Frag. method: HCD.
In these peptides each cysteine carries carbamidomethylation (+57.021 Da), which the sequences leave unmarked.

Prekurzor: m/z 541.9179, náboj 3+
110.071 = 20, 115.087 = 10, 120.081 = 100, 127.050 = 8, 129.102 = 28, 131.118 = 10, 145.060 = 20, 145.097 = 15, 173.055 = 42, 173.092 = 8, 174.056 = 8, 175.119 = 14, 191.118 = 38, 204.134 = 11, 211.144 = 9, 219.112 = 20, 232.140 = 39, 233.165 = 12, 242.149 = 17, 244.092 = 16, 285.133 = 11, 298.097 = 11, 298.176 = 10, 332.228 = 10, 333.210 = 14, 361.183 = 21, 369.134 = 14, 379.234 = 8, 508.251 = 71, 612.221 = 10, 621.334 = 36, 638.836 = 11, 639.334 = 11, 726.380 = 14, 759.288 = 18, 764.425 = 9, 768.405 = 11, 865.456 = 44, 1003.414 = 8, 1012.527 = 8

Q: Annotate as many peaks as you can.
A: y1 +R (175.119); y2 +G (232.140); y3 +E (361.183); y4 +F (508.251); y5 +I (621.334); y6 +F (768.405); y7 +P (865.456); y8 +F (1012.527); b2 +DG (173.055); b3 +A (244.092); b6 +ACH (612.221); b7 +F (759.288); b9 +PF (1003.414); a2 (145.060); internal HF (285.133); internal CH (298.097); internal ACH (369.134); Imm-H (110.071); Imm-F (120.081)

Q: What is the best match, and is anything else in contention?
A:
- DGAACHFPFIFEGR (secure)

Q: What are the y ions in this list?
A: y1, y2, y3, y4, y5, y6, y7 and y8.

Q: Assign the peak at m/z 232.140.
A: m/z 232.140 is y2: the last 2 residues (GR), charge 1+.